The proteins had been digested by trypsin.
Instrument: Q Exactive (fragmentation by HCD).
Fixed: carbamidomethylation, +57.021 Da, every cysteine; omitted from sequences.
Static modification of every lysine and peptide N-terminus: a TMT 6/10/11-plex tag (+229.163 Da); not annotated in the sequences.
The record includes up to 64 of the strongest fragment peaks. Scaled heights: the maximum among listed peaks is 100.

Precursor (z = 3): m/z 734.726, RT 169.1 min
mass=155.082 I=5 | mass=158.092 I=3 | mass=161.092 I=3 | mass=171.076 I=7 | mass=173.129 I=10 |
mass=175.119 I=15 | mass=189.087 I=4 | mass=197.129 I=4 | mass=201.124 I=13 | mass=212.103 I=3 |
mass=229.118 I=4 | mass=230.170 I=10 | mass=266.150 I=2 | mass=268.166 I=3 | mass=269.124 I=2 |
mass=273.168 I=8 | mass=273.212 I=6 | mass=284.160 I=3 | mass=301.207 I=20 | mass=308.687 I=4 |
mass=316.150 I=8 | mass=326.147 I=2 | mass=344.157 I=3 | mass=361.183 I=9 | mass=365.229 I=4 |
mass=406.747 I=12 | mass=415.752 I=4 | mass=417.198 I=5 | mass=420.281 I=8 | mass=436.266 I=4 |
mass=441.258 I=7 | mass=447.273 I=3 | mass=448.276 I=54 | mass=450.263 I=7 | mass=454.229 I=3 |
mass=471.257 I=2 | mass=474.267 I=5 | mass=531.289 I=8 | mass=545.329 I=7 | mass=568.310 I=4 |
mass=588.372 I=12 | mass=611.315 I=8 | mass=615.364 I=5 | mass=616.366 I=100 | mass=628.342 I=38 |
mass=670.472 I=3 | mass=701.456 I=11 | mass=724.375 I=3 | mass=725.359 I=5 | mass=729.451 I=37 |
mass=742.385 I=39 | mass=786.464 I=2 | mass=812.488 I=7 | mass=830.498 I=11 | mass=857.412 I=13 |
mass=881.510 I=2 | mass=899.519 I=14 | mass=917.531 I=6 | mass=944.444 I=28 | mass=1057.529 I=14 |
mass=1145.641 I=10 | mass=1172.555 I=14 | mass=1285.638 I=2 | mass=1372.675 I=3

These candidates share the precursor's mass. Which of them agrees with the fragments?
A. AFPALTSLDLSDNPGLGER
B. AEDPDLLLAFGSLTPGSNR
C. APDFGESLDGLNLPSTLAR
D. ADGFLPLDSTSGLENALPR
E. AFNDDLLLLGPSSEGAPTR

A, AFPALTSLDLSDNPGLGER. The counts of b and y ions that match are 21 for A, 2 for B, 2 for C, 2 for D and 3 for E.

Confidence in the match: 0.99
Ions assigned:
175.12,y1
361.18,y3
474.27,y4
531.29,y5
266.15,y5^2
628.34,y6
742.39,y7
857.41,y8
944.44,y9
1057.53,y10
1172.56,y11
1285.64,y12
1372.68,y13
301.21,b1
448.28,b2
545.33,b3
616.37,b4
729.45,b5
830.50,b6
917.53,b7
1145.64,b9
158.09,y1-17
344.16,y3-17
611.32,y6-17
724.38,y7-18
725.36,y7-17
812.49,b6-18
899.52,b7-18
273.21,a1
420.28,a2
588.37,a4
701.46,a5
155.08,PG internal
161.09,TS-28 internal
171.08,TS-18 internal
173.13,SL-28 internal
189.09,TS internal
201.12,SL internal
212.10,NP internal
229.12,LD internal
268.17,PGL internal
269.12,NPG internal
316.15,SLD internal
417.20,TSLD internal
454.23,PGLGE internal
230.17,cleaved tag